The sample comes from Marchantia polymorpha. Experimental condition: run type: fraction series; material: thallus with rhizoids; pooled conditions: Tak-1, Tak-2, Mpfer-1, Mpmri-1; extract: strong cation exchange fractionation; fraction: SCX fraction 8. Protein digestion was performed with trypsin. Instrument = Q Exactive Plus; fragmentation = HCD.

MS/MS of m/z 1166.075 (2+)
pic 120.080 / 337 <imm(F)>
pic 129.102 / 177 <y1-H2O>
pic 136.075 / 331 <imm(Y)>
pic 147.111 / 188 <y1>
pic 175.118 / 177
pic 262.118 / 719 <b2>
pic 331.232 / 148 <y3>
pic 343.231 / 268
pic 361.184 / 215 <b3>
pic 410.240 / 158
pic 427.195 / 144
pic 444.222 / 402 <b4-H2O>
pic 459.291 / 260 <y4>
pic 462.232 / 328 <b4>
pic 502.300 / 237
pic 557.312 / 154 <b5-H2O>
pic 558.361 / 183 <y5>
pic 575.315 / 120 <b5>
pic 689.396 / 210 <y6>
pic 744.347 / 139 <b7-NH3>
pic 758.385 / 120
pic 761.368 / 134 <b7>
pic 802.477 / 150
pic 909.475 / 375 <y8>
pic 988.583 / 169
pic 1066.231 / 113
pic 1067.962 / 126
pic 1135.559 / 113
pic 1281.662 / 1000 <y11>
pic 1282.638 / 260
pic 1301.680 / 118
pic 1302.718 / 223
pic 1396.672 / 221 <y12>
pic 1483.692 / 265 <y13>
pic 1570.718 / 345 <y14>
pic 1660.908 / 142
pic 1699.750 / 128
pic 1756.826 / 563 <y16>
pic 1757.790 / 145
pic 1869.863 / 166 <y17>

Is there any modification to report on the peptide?
None.

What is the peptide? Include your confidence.
FNVTLGESSDPFQGYMVQAIK
Assignment confidence: almost certain, 99%

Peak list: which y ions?
y1, y3, y4, y5, y6, y8, y11, y12, y13, y14, y16 and y17.

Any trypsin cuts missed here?
Zero.